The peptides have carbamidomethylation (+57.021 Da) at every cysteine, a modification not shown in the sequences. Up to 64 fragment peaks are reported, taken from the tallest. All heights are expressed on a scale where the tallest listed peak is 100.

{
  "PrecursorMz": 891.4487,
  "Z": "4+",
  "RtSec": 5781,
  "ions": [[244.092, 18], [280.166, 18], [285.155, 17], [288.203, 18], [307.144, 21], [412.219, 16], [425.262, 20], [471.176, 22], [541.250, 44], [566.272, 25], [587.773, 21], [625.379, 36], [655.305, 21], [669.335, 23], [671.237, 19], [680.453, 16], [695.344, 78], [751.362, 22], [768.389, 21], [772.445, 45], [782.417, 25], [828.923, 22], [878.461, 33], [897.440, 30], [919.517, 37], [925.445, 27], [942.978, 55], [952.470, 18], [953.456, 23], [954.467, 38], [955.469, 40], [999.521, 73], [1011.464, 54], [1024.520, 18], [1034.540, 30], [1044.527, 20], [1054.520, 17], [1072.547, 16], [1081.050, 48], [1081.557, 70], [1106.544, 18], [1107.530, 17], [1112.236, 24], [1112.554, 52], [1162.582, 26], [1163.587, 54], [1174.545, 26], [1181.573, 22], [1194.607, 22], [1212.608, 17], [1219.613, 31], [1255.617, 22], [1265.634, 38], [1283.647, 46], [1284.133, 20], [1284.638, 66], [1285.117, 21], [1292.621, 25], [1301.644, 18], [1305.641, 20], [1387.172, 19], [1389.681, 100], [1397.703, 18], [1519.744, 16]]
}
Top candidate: NIPTVNENLENYYLEVNQLEKFDIKSFCK isolated at M+1
Reliability: high
Formula: C160H245N39O51S
Share of listed intensity explained: 43%
Bond coverage: 17 of 28
Protein's organism: Homo sapiens
Peak labels: 307.144 = y2 +CK, 541.250 = y4 +SF, 669.335 = y5 +K, 782.417 = y6 +I, 897.440 = y7 +D, 1044.527 = y8 +F, 1301.644 = y10 +EK, 828.923 = y13^2 +NQL, 878.461 = y14^2 +V, 942.978 = y15^2 +E, 999.521 = y16^2 +L, 1081.050 = y17^2 +Y, 1162.582 = y18^2 +Y, 1219.613 = y19^2 +N, 1284.133 = y20^2 +E, 1397.703 = y22^2 +NL, 1112.236 = y27^3, 768.389 = b7, 1283.647 = y10-H2O, 1284.638 = y10-NH3, 1072.547 = y17-NH3^2, 751.362 = b7-NH3, 1106.544 = b10-H2O, 1107.530 = b10-NH3, 412.219 = PTVN internal, 655.305 = PTVNEN internal, 1081.557 = y17^2+i

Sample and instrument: Sample origin: Homo sapiens. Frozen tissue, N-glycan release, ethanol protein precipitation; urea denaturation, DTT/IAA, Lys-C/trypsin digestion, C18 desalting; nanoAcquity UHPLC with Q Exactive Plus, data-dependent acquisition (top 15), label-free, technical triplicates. Sample conditions: material: lung tissue; clinical group: lung adenocarcinoma tumor; method: nanoLC-MS/MS, Q Exactive Plus, data-dependent, label-free. Proteins were cut into peptides with trypsin. The technique used to fragment the peptides was HCD.